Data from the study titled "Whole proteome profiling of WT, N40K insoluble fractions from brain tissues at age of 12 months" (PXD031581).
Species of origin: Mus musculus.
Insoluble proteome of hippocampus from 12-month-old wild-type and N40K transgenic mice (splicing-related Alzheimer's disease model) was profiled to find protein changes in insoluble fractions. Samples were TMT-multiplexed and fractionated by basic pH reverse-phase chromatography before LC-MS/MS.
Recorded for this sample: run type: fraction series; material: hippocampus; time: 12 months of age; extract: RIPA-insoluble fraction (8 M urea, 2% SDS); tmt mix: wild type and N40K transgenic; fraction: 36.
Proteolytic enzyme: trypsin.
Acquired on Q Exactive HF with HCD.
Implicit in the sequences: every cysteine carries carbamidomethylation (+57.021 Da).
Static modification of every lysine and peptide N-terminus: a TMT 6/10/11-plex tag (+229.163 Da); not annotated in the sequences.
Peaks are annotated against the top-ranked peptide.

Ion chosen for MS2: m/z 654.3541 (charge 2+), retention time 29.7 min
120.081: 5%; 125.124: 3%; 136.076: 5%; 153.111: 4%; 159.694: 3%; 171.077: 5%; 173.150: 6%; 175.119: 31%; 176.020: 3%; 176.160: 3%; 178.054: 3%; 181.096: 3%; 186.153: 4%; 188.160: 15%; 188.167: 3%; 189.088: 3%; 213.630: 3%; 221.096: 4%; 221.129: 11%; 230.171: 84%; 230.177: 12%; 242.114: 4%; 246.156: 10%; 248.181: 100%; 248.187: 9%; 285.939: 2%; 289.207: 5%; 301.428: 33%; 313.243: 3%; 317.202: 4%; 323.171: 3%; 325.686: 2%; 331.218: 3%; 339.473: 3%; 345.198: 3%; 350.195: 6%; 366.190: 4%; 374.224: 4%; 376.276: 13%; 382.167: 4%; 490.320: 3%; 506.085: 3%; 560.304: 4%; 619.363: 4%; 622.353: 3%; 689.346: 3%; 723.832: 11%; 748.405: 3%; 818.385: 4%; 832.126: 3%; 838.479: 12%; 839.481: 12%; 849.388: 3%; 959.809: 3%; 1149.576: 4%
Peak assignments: y1 376.276, y2 490.320, y3 619.363, y4 748.405, b1 317.202, b2 374.224, b3 560.304, b4 689.346, b5 818.385, y4-NH3++ 366.190, a1 289.207, whole tag 230.171
Interpretation: SGWEENK 0.90
Mods: only the fixed ones
Elemental formula: C52[13C]8H92N12[15N]2O18
Bonds covered: 6 of 6
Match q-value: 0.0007
Source protein: Pre-mRNA cleavage complex 2 protein Pcf11 (Pcf11, G3X9Z4)
Position in protein: 600-606
Protein's organism: Mus musculus
Measured neutral mass: 1306.694 Da
Stretches of unproven order: none